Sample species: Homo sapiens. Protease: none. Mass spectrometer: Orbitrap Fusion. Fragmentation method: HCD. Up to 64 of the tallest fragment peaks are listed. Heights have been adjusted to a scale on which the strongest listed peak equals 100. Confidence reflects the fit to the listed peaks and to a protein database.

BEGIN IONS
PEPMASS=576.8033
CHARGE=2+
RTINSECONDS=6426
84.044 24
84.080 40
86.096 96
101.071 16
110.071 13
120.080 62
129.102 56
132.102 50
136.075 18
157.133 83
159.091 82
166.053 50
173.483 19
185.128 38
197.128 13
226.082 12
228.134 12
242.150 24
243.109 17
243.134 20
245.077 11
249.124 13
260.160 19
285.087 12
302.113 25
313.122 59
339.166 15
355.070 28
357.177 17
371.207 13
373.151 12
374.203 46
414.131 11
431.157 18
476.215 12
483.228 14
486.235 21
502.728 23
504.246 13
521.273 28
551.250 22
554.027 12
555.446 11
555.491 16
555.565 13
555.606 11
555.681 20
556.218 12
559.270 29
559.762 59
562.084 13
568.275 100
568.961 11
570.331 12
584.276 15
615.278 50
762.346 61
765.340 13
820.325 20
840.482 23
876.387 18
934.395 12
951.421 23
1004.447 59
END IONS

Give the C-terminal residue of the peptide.
M = methionine.

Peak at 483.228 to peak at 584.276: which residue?
They sit 101.048 apart, and that matches threonine (T) (residue mass 101.048).

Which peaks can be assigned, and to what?
ion	m/z
Imm-Q-NH3	84.04
Imm-L/I	86.10
Imm-Q	101.07
Imm-F	120.08
y1+	166.05
b2+	228.13
y2-CH4SO+	249.12
y2+	313.12
y4+	483.23
y5+	584.28
b8+	840.48

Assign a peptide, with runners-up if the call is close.
VQLDLTGIFM[Oxidation]
Probability correct: 99%
Lower-ranked matches: none found

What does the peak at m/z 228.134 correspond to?
m/z 228.134 is b2+: the first 2 residues (VQ), charge 1+.

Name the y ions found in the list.
y1, y2, y4 and y5.

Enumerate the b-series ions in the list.
b2 and b8.